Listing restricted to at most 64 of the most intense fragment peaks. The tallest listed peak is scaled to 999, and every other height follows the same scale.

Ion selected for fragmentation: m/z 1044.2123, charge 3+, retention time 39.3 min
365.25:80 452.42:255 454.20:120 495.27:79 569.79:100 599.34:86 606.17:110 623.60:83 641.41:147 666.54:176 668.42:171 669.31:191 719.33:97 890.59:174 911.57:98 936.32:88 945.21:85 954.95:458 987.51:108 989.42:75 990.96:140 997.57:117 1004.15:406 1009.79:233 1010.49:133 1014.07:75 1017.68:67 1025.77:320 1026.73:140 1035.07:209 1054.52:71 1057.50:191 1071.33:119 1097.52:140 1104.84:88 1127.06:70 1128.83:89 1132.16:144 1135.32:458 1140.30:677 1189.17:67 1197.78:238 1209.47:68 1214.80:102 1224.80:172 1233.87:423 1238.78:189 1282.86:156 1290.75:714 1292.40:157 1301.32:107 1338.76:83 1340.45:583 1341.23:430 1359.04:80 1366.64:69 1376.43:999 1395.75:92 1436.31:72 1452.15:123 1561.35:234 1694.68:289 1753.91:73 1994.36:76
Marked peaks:
- 1290.75: y24²⁺
- 1140.30: y21²⁺
- 1340.45: y25²⁺
- 1004.15: y18²⁺
- 452.42: b5
- 1197.78: y22²⁺
- 1009.79: y9
- 1238.78: b13
- 666.54: b7
- 890.59: y16²⁺
- 668.42: y6
- 1282.86: b25²⁺
- 454.20: y4
- 1359.04: b27-H2O²⁺
- 1436.31: b28²⁺
- 1366.64: y26-H2O²⁺
Peptide call: GPILAVDADSNANLNEVLGEEVELTIGHIK
Confidence in the match: good, 90%
Calculated monoisotopic mass: 3129.6194 Da; Mass error: -1.4 ppm; Matched intensity: 35%; Cleavages seen: 13 of 29; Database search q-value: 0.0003; From protein: AAA family ATPase (B2M23_08370, A0AAC9QU19); Residues: 32-61; Taxon: Eubacterium limosum; Observed mass: 3129.615 Da; Residues the ladder does not order: G1-A5, S10-A12, N15-E21, V22-L24, G27-H28, I29-K30

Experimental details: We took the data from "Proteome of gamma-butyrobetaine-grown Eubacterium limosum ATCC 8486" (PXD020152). In terms of species, the sample is from Eubacterium limosum. Experimental condition: strain: ATCC 8486; genome: CP019962.1; material: cells; treatment: gamma-butyrobetaine as growth substrate; dose: 50 mM; medium: defined anaerobic low salt medium. The enzyme used for digestion was trypsin. Instrument of acquisition: Orbitrap Fusion. Expect fragment mass errors of up to 0.5 m/z.